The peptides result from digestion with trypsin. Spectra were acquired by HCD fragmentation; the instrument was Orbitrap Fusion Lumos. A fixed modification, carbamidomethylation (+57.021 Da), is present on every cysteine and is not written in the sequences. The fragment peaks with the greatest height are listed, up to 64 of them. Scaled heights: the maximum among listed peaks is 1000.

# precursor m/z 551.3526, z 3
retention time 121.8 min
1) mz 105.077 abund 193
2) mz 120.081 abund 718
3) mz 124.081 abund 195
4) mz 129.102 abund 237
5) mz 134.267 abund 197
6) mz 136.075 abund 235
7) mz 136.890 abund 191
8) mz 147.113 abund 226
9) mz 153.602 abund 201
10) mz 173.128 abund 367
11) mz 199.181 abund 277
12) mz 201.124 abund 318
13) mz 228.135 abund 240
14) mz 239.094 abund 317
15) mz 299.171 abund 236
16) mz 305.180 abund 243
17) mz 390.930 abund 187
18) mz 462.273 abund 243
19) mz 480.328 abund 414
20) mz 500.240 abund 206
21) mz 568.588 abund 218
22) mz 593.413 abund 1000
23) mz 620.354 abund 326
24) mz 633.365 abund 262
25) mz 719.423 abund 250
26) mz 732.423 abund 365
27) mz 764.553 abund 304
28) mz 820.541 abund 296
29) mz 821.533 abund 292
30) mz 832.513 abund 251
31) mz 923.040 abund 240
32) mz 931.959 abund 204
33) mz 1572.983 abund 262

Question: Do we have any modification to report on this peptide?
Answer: No, none to report.

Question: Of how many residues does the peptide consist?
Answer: It contains 15 residues.

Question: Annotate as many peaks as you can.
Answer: y1 (147.113), y3 (305.180), y6 (620.354), y7 (719.423), y8 (832.513), b4 (480.328), b5 (593.413), b7 (820.541), y1-H2O (129.102), y2-NH3 (201.124)

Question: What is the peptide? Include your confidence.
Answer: RLPILVQLVTTLSAK
Reliability: 0.99
Alternatives: n/a

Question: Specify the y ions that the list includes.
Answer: y1, y3, y6, y7 and y8.